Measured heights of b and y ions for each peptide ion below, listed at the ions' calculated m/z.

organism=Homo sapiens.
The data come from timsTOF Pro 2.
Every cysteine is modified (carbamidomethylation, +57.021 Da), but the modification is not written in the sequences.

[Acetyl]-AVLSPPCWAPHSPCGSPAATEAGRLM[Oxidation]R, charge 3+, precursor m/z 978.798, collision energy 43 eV
591.340	33	y4
949.488	96	y8
1091.563	100	y10
1261.578	56	y23++
1305.094	75	y24++
1307.120	30	b25++
1361.636	63	y25++

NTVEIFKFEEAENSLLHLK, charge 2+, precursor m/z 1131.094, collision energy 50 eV
397.256	35	y3
444.209	62	b4
510.340	35	y4
557.293	100	b5
623.424	57	y5
704.361	60	b6
710.456	32	y6
824.499	15	y7
832.456	15	b7
953.541	64	y8
979.525	14	b8
1024.579	62	y9
1108.567	17	b9
1282.664	14	y11
1429.732	14	y12
1551.733	58	b13
1557.827	46	y13

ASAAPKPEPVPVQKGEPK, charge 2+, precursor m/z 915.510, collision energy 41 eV
230.114	53	b3
244.166	30	y2
558.325	31	y5
686.383	83	y6
752.394	24	b8
882.504	48	y8
948.515	100	b10
1272.695	12	b13
1304.721	27	y12

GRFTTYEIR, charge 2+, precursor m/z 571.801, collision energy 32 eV
288.203	59	y2
417.246	13	y3
462.246	19	b4
563.294	33	b5
580.309	23	y4
681.357	29	y5
726.357	34	b6
782.404	5	y6
855.400	100	b7
929.473	41	y7
968.484	22	b8

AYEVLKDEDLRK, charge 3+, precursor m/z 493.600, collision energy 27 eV
235.108	54	b2
364.150	55	b3
388.201	29	y6++
416.298	47	y3
452.248	58	y7++
508.790	26	y8++
531.325	14	y4
558.325	58	y9++
576.303	12	b5
622.846	100	y10++
660.367	67	y5
704.378	33	y11++
704.398	32	b6
775.394	25	y6
819.425	13	b7
903.489	42	y7
1016.573	13	y8

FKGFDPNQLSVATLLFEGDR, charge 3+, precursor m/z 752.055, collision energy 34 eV
347.167	100	y3
467.725	27	b8++
476.210	62	y4
595.287	52	b5
623.278	88	y5
652.835	74	b12++
736.362	40	y6
849.446	47	y7
1233.626	35	b11

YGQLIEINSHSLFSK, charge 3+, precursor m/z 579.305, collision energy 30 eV
234.145	32	y2
349.151	31	b3
381.213	54	y3
403.214	37	y7++
460.235	38	y8++
462.235	21	b4
494.297	10	y4
516.777	98	y9++
581.299	100	y10++
581.329	9	y5
637.841	20	y11++
694.383	20	y12++
718.388	12	y6
805.420	49	y7
919.463	23	y8
1032.547	9	y9
1161.590	21	y10

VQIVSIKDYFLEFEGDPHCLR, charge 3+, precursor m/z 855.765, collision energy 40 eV
228.134	8	b2
293.150	15	y4++
341.218	53	b3
341.676	100	y5++
427.701	35	y7++
440.287	53	b4
448.234	15	y3
492.222	17	y8++
527.319	9	b5
565.756	20	y9++
585.293	14	y4
597.332	18	b10++
630.277	8	y10++
640.403	7	b6
682.345	27	y5
797.372	18	y6
854.394	26	y7
856.451	65	b14++
899.399	19	y14++
963.446	43	y15++
983.436	14	y8
1046.588	15	b9
1063.504	30	y17++
1113.038	7	y18++
1130.505	16	y9
1169.580	18	y19++
1193.656	9	b10
1259.547	38	y10
1306.741	34	b11
1372.631	8	y11
1435.783	8	b12
1682.763	14	y13

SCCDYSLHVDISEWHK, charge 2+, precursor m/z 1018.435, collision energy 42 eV
284.172	100	y2
470.251	70	y3
523.128	80	b4
599.294	45	y4
686.191	22	b5
686.326	22	y5
773.223	53	b6
799.410	65	y6
914.437	88	y7
1013.505	60	y8
1023.366	18	b8
1122.434	17	b9
1150.564	17	y9
1350.545	60	b11
1566.620	17	b13

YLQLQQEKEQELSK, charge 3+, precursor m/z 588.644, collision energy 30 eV
347.229	98	y3
431.237	100	y7++
476.271	17	y4
604.330	19	y5
623.817	90	y10++
680.359	43	y11++
733.373	17	y6
744.389	67	y12++
903.457	19	b7
990.510	38	y8
1118.569	69	y9
1246.627	57	y10
1617.812	17	b13